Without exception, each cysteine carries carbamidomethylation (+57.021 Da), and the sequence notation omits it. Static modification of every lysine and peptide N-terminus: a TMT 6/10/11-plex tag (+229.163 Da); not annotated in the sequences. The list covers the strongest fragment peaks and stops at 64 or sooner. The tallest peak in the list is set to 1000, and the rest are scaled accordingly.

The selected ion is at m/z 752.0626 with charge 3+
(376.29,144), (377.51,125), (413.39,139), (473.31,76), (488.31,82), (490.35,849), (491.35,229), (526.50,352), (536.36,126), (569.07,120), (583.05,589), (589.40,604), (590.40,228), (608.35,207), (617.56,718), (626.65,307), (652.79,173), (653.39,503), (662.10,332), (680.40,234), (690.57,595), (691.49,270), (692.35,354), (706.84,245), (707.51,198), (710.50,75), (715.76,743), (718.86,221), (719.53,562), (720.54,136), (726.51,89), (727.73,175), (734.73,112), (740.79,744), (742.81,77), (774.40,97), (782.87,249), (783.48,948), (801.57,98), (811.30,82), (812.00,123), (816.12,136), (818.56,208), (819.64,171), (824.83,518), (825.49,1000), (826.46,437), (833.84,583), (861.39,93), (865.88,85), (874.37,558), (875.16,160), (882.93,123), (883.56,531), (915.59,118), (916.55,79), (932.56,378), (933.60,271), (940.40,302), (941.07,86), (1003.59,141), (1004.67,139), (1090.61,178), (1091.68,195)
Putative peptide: EEEHAPELSANQTVNK, 0.99
Modified residues: only the fixed ones
Calculated mass: 2253.1643 Da
Matched intensity: 52%
Backbone bonds with an ion: 11 of 15
Protein match: G patch domain-containing protein 1 (GPATCH1, Q9BRR8)
Protein positions: 721-736
Neutral mass: 2253.166 Da
Annotated peaks: y1+ +K at 376.29 | y2+ +N at 490.35 | y4+ +TV at 690.57 | y5+ +Q at 818.56 | y6+ +N at 932.56 | y7+ +A at 1003.59 | y8+ +S at 1090.61 | y11++ +PEL at 715.76 | b2+ +EE at 488.31 | b5+ +EHA at 825.49 | b5++ at 413.39 | b7++ +PE at 526.50 | b8++ +L at 583.05 | b9++ +S at 626.65 | b10++ +A at 662.10 | b11++ +N at 718.86 | b12++ +Q at 782.87 | b13++ +T at 833.84 | b14++ +V at 882.93 | b15++ +N at 940.40 | y2-NH3+ at 473.31 | y5-NH3+ at 801.57 | y6-NH3+ at 915.59 | y3+ or a3+ at 589.40 | y2+ isotope at 491.35 | y4+ isotope at 691.49 | b5+ isotope at 826.46 | y6-NH3+ isotope at 916.55 | y6+ isotope at 933.60

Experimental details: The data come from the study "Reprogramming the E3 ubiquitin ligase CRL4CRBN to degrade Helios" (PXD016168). This sample is of Homo sapiens origin. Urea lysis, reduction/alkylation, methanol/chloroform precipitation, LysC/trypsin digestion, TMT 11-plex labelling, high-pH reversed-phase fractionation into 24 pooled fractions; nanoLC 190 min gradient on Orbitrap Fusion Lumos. Recorded for this sample: run type: fraction series; strain: Jurkat; material: cells; health: T-cell acute lymphoblastic leukemia cell line; time: 4 hours; tmt channels: vehicle (DMSO) x3, ALV1 1 µM, ALV2 1 µM; fraction: 14. enzyme=trypsin. Run on Orbitrap Fusion Lumos, fragmented with CID. MS2 resolution: low (0.5 m/z tolerance).